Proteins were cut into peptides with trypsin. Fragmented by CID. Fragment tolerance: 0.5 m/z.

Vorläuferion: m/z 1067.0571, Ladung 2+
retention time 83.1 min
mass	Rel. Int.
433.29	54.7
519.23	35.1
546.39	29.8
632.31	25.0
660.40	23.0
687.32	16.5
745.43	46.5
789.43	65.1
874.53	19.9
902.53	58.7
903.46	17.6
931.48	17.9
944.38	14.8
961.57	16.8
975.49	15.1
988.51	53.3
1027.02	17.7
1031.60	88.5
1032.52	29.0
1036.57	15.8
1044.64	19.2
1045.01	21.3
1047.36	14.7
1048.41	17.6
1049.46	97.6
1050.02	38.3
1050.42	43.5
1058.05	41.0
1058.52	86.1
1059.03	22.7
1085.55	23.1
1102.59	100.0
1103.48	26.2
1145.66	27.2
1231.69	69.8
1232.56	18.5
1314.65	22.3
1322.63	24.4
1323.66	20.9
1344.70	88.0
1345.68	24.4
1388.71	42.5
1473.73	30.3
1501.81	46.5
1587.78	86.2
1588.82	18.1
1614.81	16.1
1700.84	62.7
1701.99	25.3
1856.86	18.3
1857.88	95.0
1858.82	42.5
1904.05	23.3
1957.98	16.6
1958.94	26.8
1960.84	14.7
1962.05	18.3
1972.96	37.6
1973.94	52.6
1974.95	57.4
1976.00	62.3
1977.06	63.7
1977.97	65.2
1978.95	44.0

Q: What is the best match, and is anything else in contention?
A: (+304.21)-QINELENGGEILNETR - 99%

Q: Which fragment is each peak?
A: 433.29 is b(1); 519.23 is y(4); 546.39 is b(2); 632.31 is y(5); 660.40 is b(3); 745.43 is y(6); 789.43 is b(4); 874.53 is y(7); 902.53 is b(5); 903.46 is b(5) iso1; 931.48 is y(8); 988.51 is y(9); 1031.60 is b(6); 1032.52 is b(6) iso1; 1058.52 is precursor-H2O++; 1085.55 is y(10)-NH3; 1102.59 is y(10); 1103.48 is y(10) iso1; 1145.66 is b(7); 1231.69 is y(11); 1232.56 is y(11) iso1; 1344.70 is y(12); 1345.68 is y(12) iso1; 1388.71 is b(10); 1473.73 is y(13); 1501.81 is b(11); 1587.78 is y(14); 1588.82 is y(14) iso1; 1614.81 is b(12); 1700.84 is y(15); 1701.99 is y(15) iso1; 1857.88 is b(14); 1858.82 is b(14) iso1; 1958.94 is b(15)

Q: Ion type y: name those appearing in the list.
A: y4, y5, y6, y7, y8, y9, y10, y11, y12, y13, y14 and y15.

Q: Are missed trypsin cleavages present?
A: There are none.

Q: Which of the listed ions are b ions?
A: b1, b2, b3, b4, b5, b6, b7, b10, b11, b12, b14 and b15.